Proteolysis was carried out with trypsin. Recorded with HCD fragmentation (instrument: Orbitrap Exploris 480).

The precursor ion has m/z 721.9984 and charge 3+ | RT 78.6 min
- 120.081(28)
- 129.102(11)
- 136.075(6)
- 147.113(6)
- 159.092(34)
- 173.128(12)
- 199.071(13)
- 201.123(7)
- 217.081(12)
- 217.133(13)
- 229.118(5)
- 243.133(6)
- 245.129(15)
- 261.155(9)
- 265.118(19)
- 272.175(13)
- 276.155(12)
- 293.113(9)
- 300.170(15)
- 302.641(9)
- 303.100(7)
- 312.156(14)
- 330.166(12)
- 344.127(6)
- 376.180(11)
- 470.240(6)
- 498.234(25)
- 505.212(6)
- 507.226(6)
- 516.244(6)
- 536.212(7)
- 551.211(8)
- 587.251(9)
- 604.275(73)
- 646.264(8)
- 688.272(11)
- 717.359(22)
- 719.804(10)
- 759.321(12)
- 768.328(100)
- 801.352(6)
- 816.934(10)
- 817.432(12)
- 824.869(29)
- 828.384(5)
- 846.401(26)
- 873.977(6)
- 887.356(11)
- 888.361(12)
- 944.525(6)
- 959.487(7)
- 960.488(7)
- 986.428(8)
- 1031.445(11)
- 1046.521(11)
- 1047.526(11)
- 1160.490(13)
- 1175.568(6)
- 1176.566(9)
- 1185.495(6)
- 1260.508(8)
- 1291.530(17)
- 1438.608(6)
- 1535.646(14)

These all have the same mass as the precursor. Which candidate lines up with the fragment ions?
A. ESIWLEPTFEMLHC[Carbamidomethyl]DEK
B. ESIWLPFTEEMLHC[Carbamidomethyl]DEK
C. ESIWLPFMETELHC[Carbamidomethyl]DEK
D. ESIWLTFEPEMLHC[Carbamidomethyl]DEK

C, i.e. ESIWLPFMETELHC[Carbamidomethyl]DEK.

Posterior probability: 99%
Peaks accounted for:
  120.081 immonium F
  129.102 y1-H2O
  147.113 y1
  159.092 immonium W
  173.128 int SI-CO
  199.071 b2-H2O
  201.123 int SI
  217.081 b2
  217.133 int PF-CO
  243.133 int EL
  245.129 int PF
  272.175 int IW-CO
  276.155 y2
  300.170 int IW
  312.156 b3-H2O
  330.166 b3
  498.234 b4-H2O
  505.212 int PFME
  507.226 y8-H2O(2+)
  516.244 b4
  551.211 y4
  646.264 y10(2+)
  688.272 y5
  719.804 y11(2+)
  759.321 y12-H2O(2+)
  768.328 y12(2+)
  801.352 y6
  824.869 y13(2+)
  1031.445 y8
  1160.490 y9
  1291.530 y10
  1438.608 y11
  1535.646 y12
Another precursor seems to contribute: EYFGGFGEVESIELPMDNK [z=3] - y2 261.155, b2 293.113, y3 376.180, y5 604.275, y6 717.359, y7 846.401, b8 887.356, y8 959.487, b9 986.428, y9 1046.521, y10 1175.568